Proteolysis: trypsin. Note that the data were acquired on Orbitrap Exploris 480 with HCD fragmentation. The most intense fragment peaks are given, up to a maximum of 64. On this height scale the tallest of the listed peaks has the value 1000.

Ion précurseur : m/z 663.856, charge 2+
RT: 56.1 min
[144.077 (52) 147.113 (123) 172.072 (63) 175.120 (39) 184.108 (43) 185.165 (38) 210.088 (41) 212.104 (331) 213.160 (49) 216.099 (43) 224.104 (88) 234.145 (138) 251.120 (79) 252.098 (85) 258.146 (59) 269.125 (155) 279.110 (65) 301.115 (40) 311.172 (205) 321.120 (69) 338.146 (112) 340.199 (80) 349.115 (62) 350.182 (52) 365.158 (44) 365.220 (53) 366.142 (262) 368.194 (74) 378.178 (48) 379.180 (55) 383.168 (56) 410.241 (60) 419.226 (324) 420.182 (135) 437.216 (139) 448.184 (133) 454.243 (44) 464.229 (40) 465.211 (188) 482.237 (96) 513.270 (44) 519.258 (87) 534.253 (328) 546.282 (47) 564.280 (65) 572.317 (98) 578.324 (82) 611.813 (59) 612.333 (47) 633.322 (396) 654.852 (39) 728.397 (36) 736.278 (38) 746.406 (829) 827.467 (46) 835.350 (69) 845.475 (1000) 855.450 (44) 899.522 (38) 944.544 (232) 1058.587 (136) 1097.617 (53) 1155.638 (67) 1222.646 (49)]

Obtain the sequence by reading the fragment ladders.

Precursor neutral mass is 1325.697 Da (m/z 663.856, charge state 2+).

y series, read from the C-terminus, beginning at water plus a proton (19.018):
y1 147.113: +128.095 = K
y2 234.145: +87.032 = S
y4 419.226: +185.081 = a gap, perhaps A + N, or G + Q
y5 534.253: +115.027 = D
y6 633.322: +99.069 = V
y7 746.406: +113.084 = L/I
y8 845.475: +99.069 = V
y9 944.544: +99.069 = V
y10 1058.587: +114.043 = N
y11 1155.638: +97.051 = P
Going from the last y ion to the whole peptide (MH+): 171.07 = a gap, perhaps G + N

In the b series, reading runs from the N-terminus and begins at a proton (1.007):
b2 172.072: +171.065 = a gap, perhaps G + N
b3 269.125: +97.053 = P
b4 383.168: +114.043 = N
b5 482.237: +99.069 = V

From these steps alone: [171.065 Da]PNVVLVD[185.081 Da]SK. L stands for leucine or isoleucine, which have the same mass.

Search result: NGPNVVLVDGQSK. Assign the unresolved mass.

NG weighs 171.064, for the gap of 171.065.
GQ weighs 185.080, for the gap of 185.081.
The whole peptide comes to 1325.694 Da, against 1325.697 measured.

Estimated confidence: 99%
Assignments: y1 (147.11) | y2 (234.15) | y4 (419.23) | y5 (534.25) | y6 (633.32) | y7 (746.41) | y8 (845.48) | y9 (944.54) | y10 (1058.59) | y11 (1155.64) | y11^2 (578.32) | b2 (172.07) | b3 (269.13) | b4 (383.17) | b5 (482.24) | y7-H2O (728.40) | y8-H2O (827.47) | b3-NH3 (252.10) | b4-H2O (365.16) | b4-NH3 (366.14) | b5-H2O (464.23) | b5-NH3 (465.21) | b6-NH3 (564.28) | a2 (144.08) | a5 (454.24) | parent-H2O^2 (654.85) | internal-PN-CO (184.11) | internal-VL-CO (185.17) | internal-PN (212.10) | internal-VL (213.16) | internal-QS (216.10) | internal-DGQ (301.12) | internal-PNV (311.17) | internal-GPNV (368.19) | internal-PNVV (410.24)